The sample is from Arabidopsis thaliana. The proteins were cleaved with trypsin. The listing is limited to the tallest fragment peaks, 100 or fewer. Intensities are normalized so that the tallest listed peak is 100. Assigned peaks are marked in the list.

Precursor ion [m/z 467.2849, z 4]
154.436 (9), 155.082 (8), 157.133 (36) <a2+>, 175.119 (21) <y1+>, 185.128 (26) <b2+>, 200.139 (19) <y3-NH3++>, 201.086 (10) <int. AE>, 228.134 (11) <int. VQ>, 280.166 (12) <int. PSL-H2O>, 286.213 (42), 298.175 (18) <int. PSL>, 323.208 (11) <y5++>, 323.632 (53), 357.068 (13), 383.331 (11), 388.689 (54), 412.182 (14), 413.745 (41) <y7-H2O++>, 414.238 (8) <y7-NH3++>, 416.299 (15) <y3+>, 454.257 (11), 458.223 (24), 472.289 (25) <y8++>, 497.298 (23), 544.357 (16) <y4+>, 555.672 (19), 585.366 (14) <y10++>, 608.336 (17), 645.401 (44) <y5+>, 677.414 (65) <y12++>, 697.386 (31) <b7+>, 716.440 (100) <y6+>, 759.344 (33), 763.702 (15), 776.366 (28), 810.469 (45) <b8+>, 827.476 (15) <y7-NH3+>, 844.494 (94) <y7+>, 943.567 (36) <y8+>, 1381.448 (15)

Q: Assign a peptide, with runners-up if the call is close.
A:
  LAEAKPSLLVQATQLKR | 0.99

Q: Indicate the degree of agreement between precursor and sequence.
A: Theoretical m/z 467.2847; mass error +0.4 ppm.